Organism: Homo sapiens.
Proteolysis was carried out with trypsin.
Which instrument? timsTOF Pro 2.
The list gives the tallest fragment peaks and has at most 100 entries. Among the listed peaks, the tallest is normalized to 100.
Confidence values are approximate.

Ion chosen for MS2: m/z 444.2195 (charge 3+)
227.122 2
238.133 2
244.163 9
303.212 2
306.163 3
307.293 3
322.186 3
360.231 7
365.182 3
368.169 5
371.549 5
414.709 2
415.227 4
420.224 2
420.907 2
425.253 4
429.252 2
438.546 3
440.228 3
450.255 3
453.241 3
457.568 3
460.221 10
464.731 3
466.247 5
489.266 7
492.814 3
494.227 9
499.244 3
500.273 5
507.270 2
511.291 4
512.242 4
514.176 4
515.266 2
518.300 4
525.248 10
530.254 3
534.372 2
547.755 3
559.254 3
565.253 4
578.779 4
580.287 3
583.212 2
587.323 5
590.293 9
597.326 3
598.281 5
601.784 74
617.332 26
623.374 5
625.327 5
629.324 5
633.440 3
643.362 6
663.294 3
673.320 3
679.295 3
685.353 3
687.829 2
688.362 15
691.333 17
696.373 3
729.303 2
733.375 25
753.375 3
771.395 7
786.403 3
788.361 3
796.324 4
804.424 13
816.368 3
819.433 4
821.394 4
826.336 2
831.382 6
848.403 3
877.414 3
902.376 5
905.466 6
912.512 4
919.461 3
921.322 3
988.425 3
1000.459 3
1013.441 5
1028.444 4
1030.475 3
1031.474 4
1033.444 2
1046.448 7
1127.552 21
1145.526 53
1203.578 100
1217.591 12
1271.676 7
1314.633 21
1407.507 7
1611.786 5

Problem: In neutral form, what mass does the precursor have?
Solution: Applying (m/z − 1.00728) × 3 yields 1329.637 Da.

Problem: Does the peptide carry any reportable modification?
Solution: No modifications to list.

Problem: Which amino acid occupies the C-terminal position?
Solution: Arginine, symbol R.

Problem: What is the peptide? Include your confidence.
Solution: KGPEADSEWRR, 0.99

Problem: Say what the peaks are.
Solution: 438.55 -> precursor-NH3+++ | 460.22 -> y7++ | 500.27 -> y3-NH3 | 578.78 -> b10++ | 598.28 -> b6 | 601.78 -> y10++ | 629.32 -> y4-NH3 | 733.38 -> y5 | 831.38 -> y6-NH3 | 848.40 -> y6 | 1030.48 -> y8-H2O | 1031.47 -> y8-NH3 | 1145.53 -> y9

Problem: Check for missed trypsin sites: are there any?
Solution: Uncut after K1 and R10; total 2.